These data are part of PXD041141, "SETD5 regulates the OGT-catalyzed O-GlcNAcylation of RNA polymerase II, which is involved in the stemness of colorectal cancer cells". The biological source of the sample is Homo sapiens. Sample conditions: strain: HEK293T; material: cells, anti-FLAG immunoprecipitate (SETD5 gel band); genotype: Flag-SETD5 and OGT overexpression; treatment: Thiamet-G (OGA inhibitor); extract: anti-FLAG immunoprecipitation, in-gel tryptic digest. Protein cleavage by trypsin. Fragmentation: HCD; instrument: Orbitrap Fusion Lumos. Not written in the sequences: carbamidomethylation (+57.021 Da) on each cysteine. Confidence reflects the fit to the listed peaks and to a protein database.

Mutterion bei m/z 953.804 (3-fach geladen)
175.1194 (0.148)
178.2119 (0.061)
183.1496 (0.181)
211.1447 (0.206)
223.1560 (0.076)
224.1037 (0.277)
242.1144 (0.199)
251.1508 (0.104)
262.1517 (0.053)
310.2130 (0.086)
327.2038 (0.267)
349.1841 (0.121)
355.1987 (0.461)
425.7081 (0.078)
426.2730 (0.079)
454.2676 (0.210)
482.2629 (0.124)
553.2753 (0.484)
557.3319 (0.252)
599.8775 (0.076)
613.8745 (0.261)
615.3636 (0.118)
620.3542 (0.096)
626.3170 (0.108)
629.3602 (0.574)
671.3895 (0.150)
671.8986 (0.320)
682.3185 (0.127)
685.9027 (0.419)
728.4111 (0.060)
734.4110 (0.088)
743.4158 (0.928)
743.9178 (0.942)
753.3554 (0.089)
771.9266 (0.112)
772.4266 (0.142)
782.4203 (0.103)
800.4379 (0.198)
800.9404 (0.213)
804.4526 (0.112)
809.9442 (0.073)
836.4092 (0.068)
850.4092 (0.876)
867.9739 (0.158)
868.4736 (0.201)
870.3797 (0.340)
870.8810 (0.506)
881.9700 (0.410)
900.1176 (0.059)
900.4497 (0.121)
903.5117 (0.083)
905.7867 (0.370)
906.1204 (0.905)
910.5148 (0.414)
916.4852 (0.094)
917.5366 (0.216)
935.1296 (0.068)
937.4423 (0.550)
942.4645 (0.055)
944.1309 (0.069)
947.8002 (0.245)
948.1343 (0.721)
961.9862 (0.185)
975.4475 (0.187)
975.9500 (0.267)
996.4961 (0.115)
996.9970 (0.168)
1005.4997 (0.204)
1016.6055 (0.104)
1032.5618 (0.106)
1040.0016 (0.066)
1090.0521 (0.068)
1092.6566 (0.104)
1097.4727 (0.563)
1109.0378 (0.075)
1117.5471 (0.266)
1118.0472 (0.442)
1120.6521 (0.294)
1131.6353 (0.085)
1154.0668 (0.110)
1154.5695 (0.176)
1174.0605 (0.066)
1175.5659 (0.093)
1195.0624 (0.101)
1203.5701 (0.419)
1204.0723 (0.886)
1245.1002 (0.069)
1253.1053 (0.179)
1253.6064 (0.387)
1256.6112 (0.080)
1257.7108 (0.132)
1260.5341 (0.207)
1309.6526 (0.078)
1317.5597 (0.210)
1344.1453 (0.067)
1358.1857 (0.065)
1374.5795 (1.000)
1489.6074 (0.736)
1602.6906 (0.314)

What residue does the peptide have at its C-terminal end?
The residue is arginine (R).

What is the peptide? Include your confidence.
GSPLVGDRKPLHLDGGYCSPAEGFSSR
How sure: very high, 99%

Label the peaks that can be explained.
{"y(1)+": 175.1194, "y(2)+": 262.1517, "y(3)+": 349.1841, "y(5)+": 553.2753, "y(6)+": 682.3185, "y(7)+": 753.3554, "y(8)+": 850.4092, "y(8)++": 425.7081, "y(9)+": 937.4423, "y(10)+": 1097.4727, "y(11)+": 1260.5341, "y(12)+": 1317.5597, "y(13)+": 1374.5795, "y(14)+": 1489.6074, "y(15)+": 1602.6906, "y(16)++": 870.3797, "y(18)++": 975.4475, "y(20)++": 1117.5471, "y(22)++": 1203.5701, "y(23)++": 1253.1053, "y(24)++": 1309.6526, "y(25)++": 1358.1857, "y(25)+++": 905.7867, "b(3)+": 242.1144, "b(4)+": 355.1987, "b(5)+": 454.2676, "b(7)+": 626.3170, "b(8)+": 782.4203, "b(9)+": 910.5148, "b(11)+": 1120.6521, "b(12)+": 1257.7108, "b(12)++": 629.3602, "b(13)++": 685.9027, "b(14)++": 743.4158, "b(15)++": 771.9266, "b(16)++": 800.4379, "b(17)++": 881.9700, "b(18)++": 961.9862, "b(19)++": 1005.4997, "b(22)++": 1154.0668, "y(20)-NH3++": 1109.0378, "y(22)-NH3++": 1195.0624, "b(3)-H2O+": 224.1037, "b(12)-H2O++": 620.3542, "b(14)-H2O++": 734.4110, "b(19)-H2O++": 996.4961, "b(19)-NH3++": 996.9970, "b(23)-NH3++": 1174.0605, "a(4)+": 327.2038, "a(5)+": 426.2730, "a(11)+": 1092.6566, "parent-H2O+++": 947.8002, "parent-NH3+++": 948.1343, "internal PL-CO": 183.1496, "internal PL": 211.1447, "internal LH-CO": 223.1560, "internal LH": 251.1508, "internal PLV": 310.2130, "internal PLVGD": 482.2629, "b(14)++ iso1": 743.9178, "b(15)++ iso1": 772.4266, "b(16)++ iso1": 800.9404, "y(16)++ iso1": 870.8810, "y(25)+++ iso1": 906.1204, "y(18)++ iso1": 975.9500, "y(20)++ iso1": 1118.0472, "b(22)++ iso1": 1154.5695, "y(22)++ iso1": 1204.0723, "y(23)++ iso1": 1253.6064}